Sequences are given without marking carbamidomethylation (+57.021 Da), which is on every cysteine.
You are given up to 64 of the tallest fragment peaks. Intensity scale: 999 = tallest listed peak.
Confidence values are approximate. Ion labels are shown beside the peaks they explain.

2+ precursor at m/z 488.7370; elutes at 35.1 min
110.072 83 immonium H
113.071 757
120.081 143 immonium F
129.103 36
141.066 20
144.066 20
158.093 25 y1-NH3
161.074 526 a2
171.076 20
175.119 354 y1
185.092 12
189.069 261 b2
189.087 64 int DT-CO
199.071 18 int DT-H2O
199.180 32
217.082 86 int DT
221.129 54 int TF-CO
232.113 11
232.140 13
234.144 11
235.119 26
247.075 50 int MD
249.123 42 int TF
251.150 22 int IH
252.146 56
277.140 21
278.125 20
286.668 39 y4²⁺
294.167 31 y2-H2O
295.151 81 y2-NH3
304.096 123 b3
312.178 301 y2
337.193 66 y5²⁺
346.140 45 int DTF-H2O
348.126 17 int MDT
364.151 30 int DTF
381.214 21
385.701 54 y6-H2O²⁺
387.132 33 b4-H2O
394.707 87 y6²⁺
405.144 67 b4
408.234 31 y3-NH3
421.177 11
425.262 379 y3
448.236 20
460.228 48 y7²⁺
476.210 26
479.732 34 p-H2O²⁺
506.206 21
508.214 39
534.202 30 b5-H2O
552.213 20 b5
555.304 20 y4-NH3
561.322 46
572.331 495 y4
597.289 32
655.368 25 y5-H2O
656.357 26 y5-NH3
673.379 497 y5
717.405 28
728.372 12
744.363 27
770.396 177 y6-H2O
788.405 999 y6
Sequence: GMDTFIHR [secure, 99%]
Molecular formula: C42H65N13O12S; Precursor error: -0.2 ppm; Intensity explained: 80%; Bonds covered: 7 of 7; Protein's organism: Homo sapiens; Observed mass: 975.459 Da; Order not shown by the fragments: none

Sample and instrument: The sample is from Homo sapiens. Fragment ions were generated by HCD.